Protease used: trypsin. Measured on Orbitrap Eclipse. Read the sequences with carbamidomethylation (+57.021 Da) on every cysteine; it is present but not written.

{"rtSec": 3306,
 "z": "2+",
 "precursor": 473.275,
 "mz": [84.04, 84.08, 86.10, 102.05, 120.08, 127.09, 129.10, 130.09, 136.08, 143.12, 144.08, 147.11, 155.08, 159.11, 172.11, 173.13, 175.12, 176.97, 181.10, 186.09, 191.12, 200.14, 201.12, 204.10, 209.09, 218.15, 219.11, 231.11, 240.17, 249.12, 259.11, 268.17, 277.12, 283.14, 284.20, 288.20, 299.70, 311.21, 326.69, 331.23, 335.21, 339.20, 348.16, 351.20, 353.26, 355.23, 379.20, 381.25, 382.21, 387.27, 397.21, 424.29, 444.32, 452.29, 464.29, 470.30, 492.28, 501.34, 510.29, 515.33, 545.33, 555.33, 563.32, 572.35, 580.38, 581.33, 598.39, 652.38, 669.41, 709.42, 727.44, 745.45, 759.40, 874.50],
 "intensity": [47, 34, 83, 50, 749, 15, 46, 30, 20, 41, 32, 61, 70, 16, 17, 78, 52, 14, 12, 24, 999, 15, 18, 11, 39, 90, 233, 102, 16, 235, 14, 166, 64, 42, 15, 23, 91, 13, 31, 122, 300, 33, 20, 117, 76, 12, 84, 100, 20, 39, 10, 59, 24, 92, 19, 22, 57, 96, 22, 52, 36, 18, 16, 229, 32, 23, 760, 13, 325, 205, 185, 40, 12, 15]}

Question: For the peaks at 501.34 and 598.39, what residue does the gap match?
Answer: Between the peaks lies a gap of 97.05, matching proline (P), for which the residue mass is 97.05.

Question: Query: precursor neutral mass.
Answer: Mass (neutral) 944.535 Da, computed as (m/z − 1.00728) × 2.

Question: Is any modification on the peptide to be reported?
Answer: None.

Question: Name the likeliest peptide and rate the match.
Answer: AFEPGLLAK
Estimated probability: 99%
Close rivals: none found

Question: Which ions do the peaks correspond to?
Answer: [(84.04, "imm. E-H2O"), (84.08, "imm. K-NH3"), (86.10, "imm. L/I"), (102.05, "imm. E"), (120.08, "imm. F"), (127.09, "internal PG-CO"), (129.10, "y1-H2O"), (130.09, "y1-NH3"), (147.11, "y1"), (155.08, "internal PG"), (191.12, "a2"), (200.14, "y2-H2O"), (201.12, "y2-NH3"), (218.15, "y2"), (219.11, "b2"), (268.17, "internal PGL"), (284.20, "internal GLL"), (299.70, "y6 2+"), (331.23, "y3"), (348.16, "b3"), (355.23, "internal GLLA"), (381.25, "internal PGLL"), (397.21, "internal EPGL"), (444.32, "y4"), (452.29, "internal PGLLA"), (501.34, "y5"), (598.39, "y6"), (709.42, "y7-H2O"), (727.44, "y7"), (874.50, "y8")]
Looks chimeric with: EFPGQVLR, 2+, precursor 473.26. Ions: y1 175.12, b2 277.12, y2 288.20, y3 387.27, y4 515.33, y5 572.35, y6 669.41